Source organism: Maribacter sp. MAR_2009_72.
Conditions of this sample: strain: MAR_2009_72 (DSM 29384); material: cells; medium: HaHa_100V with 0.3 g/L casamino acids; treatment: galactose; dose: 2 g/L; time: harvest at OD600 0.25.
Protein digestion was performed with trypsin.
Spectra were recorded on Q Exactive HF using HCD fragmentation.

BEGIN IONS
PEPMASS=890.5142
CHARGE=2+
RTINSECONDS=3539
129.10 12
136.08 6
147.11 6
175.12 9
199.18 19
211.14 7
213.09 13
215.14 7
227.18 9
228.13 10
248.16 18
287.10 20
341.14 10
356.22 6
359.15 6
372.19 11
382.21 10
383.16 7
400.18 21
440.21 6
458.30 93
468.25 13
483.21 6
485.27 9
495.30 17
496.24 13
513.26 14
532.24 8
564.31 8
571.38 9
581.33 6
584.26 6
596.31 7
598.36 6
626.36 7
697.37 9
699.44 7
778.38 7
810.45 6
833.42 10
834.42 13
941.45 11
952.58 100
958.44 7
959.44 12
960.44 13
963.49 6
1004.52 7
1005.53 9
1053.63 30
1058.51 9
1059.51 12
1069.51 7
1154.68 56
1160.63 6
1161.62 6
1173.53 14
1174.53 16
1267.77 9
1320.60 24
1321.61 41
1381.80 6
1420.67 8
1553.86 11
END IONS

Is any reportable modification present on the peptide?
Yes. Modification(s): deamidation on N3.

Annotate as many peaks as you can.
{"147.11": "y1 +K", "248.16": "y2 +T", "458.30": "y4 +PI", "571.38": "y5 +I", "699.44": "y6 +Q", "952.58": "y9 +PGV", "1053.63": "y10 +T", "1154.68": "y11 +T", "1267.77": "y12 +I", "1381.80": "y13 +N", "1553.86": "y15 +N(deam)G", "227.18": "b2 +IL", "513.26": "b5 +N(deam)GN", "626.36": "b6 +I", "129.10": "y1-H2O", "496.24": "b5-NH3", "810.45": "b8-H2O", "199.18": "a2", "485.27": "a5", "211.14": "int IP", "215.14": "int IT", "228.13": "int NI", "287.10": "int N(deam)GN", "400.18": "int LN(deam)GN", "495.30": "int PGVQI"}

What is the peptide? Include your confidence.
ILN(deam)GNITTPGVQIPITK
Reliability: probable

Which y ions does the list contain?
y1, y2, y4, y5, y6, y9, y10, y11, y12, y13 and y15.